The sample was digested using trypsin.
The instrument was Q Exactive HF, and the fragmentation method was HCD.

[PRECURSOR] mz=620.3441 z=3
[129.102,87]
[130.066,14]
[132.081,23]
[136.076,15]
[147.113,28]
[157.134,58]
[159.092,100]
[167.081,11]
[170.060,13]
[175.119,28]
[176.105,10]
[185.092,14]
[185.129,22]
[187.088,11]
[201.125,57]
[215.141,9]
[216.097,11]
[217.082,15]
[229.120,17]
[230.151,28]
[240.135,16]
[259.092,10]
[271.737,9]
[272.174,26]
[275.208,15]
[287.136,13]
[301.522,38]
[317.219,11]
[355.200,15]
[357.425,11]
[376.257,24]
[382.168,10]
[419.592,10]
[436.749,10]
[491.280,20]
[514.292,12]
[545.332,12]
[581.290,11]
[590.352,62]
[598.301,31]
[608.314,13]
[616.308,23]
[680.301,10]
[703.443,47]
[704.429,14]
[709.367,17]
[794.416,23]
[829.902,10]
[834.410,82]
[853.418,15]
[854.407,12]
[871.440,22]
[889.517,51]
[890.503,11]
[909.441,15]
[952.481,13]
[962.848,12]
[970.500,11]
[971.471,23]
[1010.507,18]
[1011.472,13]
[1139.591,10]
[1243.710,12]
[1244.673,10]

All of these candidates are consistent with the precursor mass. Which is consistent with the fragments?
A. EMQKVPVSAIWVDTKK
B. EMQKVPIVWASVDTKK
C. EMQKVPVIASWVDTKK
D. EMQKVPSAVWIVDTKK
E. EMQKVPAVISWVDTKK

The answer is D, EMQKVPSAVWIVDTKK. Matched b and y ion counts: 9 for A, 7 for B, 7 for C, 11 for D and 7 for E.

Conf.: 99%
Peak labels:
159.092 imm W
129.102 y1-H2O
590.352 y5
889.517 y7
703.443 y6
598.301 b5-H2O
147.113 y1
376.257 y3
616.308 b5
871.440 b8
491.280 y4
355.200 internal VPSA
853.418 b8-H2O
275.208 y2
952.481 b9-H2O
1243.710 y11
854.407 b8-NH3
970.500 b9
436.749 y7-NH3 2+